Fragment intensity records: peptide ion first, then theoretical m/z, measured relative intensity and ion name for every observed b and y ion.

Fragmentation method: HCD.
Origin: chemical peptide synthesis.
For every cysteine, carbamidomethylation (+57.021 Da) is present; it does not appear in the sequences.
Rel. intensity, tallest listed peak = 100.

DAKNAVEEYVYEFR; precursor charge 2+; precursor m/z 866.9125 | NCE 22
175.119 ... 12 "y1"
315.166 ... 26 "b3"
322.187 ... 35 "y2"
429.209 ... 26 "b4"
451.230 ... 15 "y3"
500.246 ... 42 "b5"
599.315 ... 52 "b6"
614.293 ... 35 "y4"
713.362 ... 17 "y5"
728.357 ... 18 "b7"
773.880 ... 68 "y12^2"
809.399 ... 100 "y13^2"
857.400 ... 20 "b8"
876.425 ... 31 "y6"
1005.468 ... 26 "y7"
1020.463 ... 8 "b9"
1119.532 ... 12 "b10"
1134.510 ... 66 "y8"
1233.579 ... 35 "y9"
1282.595 ... 5 "b11"
1304.616 ... 23 "y10"
1411.638 ... 3 "b12"
1418.659 ... 14 "y11"

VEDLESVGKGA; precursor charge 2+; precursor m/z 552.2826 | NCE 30
147.076 ... 9 "y2"
229.118 ... 93 "b2"
275.171 ... 12 "y3"
332.193 ... 59 "y4"
344.145 ... 85 "b3"
431.261 ... 19 "y5"
457.229 ... 10 "b4"
518.293 ... 66 "y6"
647.336 ... 53 "y7"
760.420 ... 29 "y8"
875.447 ... 100 "y9"
1004.490 ... 32 "y10"

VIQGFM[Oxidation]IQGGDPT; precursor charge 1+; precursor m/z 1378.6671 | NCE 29
213.160 ... 4 "b2"
217.118 ... 23 "y2"
332.145 ... 4 "y3"
341.218 ... 14 "b3"
398.240 ... 16 "b4"
446.188 ... 5 "y5"
545.308 ... 32 "b5"
574.247 ... 33 "y6"
687.331 ... 22 "y7"
692.344 ... 100 "b6"
805.428 ... 71 "b7"
834.366 ... 12 "y8"
933.486 ... 37 "b8"
981.435 ... 2 "y9"
990.508 ... 17 "b9"
1038.456 ... 6 "y10"
1047.529 ... 9 "b10"
1162.556 ... 40 "b11"
1166.515 ... 9 "y11"

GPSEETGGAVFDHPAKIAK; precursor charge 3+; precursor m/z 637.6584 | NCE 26
147.113 ... 4 "y1"
155.081 ... 25 "b2"
218.150 ... 6 "y2"
242.114 ... 19 "b3"
331.234 ... 3 "y3"
371.156 ... 15 "b4"
382.742 ... 10 "y7^2"
500.199 ... 12 "b5"
513.790 ... 7 "y9^2"
563.324 ... 6 "y10^2"
598.843 ... 3 "y11^2"
601.246 ... 6 "b6"
627.354 ... 8 "y12^2"
627.419 ... 12 "y6"
642.778 ... 2 "b13^2"
655.864 ... 67 "y13^2"
658.268 ... 3 "b7"
706.388 ... 98 "y14^2"
764.478 ... 10 "y7"
770.910 ... 80 "y15^2"
786.326 ... 3 "b9"
835.431 ... 44 "y16^2"
847.413 ... 1 "b17^2"
878.947 ... 100 "y17^2"
882.931 ... 3 "b18^2"
885.395 ... 3 "b10"
1026.573 ... 8 "y9"
1125.641 ... 3 "y10"
1147.490 ... 4 "b12"

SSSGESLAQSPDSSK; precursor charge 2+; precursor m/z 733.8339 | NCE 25
147.113 ... 4 "y1"
175.071 ... 7 "b2"
234.145 ... 7 "y2"
262.103 ... 2 "b3"
319.125 ... 4 "b4"
321.177 ... 8 "y3"
436.204 ... 3 "y4"
448.167 ... 19 "b5"
510.254 ... 2 "y10^2"
533.257 ... 47 "y5"
535.199 ... 9 "b6"
603.286 ... 5 "y12^2"
620.289 ... 83 "y6"
646.802 ... 24 "y13^2"
648.284 ... 15 "b7"
690.318 ... 4 "y14^2"
719.321 ... 14 "b8"
748.347 ... 46 "y7"
819.384 ... 100 "y8"
847.379 ... 16 "b9"
932.468 ... 29 "y9"
934.411 ... 11 "b10"
1019.500 ... 56 "y10"
1146.491 ... 2 "b12"
1148.543 ... 8 "y11"
1205.564 ... 12 "y12"
1233.523 ... 2 "b13"
1292.596 ... 8 "y13"
1320.555 ... 1 "b14"

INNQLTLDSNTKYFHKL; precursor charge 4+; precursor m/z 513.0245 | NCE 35
132.102 ... 14 "y1"
228.134 ... 52 "b2"
260.197 ... 77 "y2"
342.177 ... 38 "b3"
397.256 ... 35 "y3"
468.769 ... 5 "y7^2"
470.236 ... 100 "b4"
525.790 ... 8 "y8^2"
544.324 ... 16 "y4"
569.306 ... 42 "y9^2"
583.320 ... 25 "b5"
626.820 ... 78 "y10^2"
683.362 ... 56 "y11^2"
684.367 ... 16 "b6"
707.388 ... 29 "y5"
733.886 ... 41 "y12^2"
790.428 ... 3 "y13^2"
835.482 ... 16 "y6"
936.530 ... 13 "y7"
1050.573 ... 5 "y8"
1137.605 ... 7 "y9"
1252.632 ... 12 "y10"

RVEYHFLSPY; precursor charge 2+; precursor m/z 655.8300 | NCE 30
182.081 ... 3 "y1"
279.134 ... 100 "y2"
343.174 ... 27 "b5^2"
366.166 ... 25 "y3"
385.219 ... 5 "b3"
416.709 ... 32 "b6^2"
473.251 ... 11 "b7^2"
516.767 ... 23 "b8^2"
548.283 ... 5 "b4"
565.293 ... 5 "b9^2"
685.342 ... 21 "b5"
832.410 ... 10 "b6"
945.494 ... 19 "b7"
1032.526 ... 28 "b8"

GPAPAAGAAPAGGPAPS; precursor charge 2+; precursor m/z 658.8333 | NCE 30
155.081 ... 2 "b2"
203.103 ... 100 "y2"
226.119 ... 4 "b3"
274.140 ... 1 "y3"
323.171 ... 2 "b4"
371.193 ... 3 "y4"
394.208 ... 3 "b5"
428.214 ... 1 "y5"
465.246 ... 4 "b6"
485.235 ... 2 "y6"
522.267 ... 6 "b7"
593.304 ... 7 "b8"
653.325 ... 14 "y8"
664.341 ... 17 "b9"
724.362 ... 5 "y9"
832.431 ... 4 "b11"
889.453 ... 8 "b12"
946.474 ... 26 "b13"
1043.527 ... 1 "b14"
1114.564 ... 27 "b15"

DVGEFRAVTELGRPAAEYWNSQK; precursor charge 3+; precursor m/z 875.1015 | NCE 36
147.113 ... 28 "y1"
215.103 ... 27 "b2"
272.124 ... 4 "b3"
275.171 ... 9 "y2"
362.203 ... 16 "y3"
401.167 ... 2 "b4"
476.246 ... 7 "y4"
662.326 ... 4 "y5"
704.336 ... 3 "b6"
715.873 ... 15 "b13^2"
760.386 ... 3 "y13^2"
764.399 ... 2 "b14^2"
835.436 ... 5 "b16^2"
875.431 ... 100 "y15^2"
899.958 ... 33 "b17^2"
975.489 ... 6 "b9"
981.489 ... 27 "b18^2"
1074.529 ... 17 "b19^2"
1104.532 ... 9 "b10"
1131.551 ... 14 "b20^2"
1175.067 ... 5 "b21^2"
1176.590 ... 2 "y20^2"
1217.616 ... 3 "b11"
1239.096 ... 4 "b22^2"

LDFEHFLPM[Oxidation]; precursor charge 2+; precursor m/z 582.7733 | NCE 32
166.053 ... 23 "y1"
229.118 ... 4 "b2"
263.106 ... 100 "y2"
376.190 ... 3 "y3"
642.288 ... 18 "b5"
789.357 ... 43 "b6"
902.441 ... 20 "b7"
936.428 ... 4 "y7"
1051.455 ... 2 "y8"

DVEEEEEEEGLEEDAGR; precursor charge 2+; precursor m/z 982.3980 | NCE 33
175.119 ... 7 "y1"
215.103 ... 40 "b2"
232.140 ... 17 "y2"
303.178 ... 49 "y3"
344.145 ... 32 "b3"
418.204 ... 26 "y4"
473.188 ... 22 "b4"
547.247 ... 33 "y5"
602.230 ... 16 "b5"
676.290 ... 49 "y6"
731.273 ... 13 "b6"
789.374 ... 17 "y7"
846.395 ... 100 "y8"
860.316 ... 8 "b7"
975.438 ... 57 "y9"
989.358 ... 5 "b8"
1104.480 ... 51 "y10"
1118.401 ... 1 "b9"
1175.422 ... 2 "b10"
1233.523 ... 42 "y11"
1362.566 ... 33 "y12"
1491.608 ... 18 "y13"
1620.651 ... 6 "y14"
1749.693 ... 2 "y15"

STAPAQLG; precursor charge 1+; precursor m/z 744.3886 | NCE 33
189.087 ... 2 "b2"
189.123 ... 2 "y2"
260.124 ... 5 "b3"
317.182 ... 27 "y3"
357.177 ... 14 "b4"
388.219 ... 8 "y4"
428.214 ... 10 "b5"
485.272 ... 100 "y5"
556.309 ... 15 "y6"
669.357 ... 6 "b7"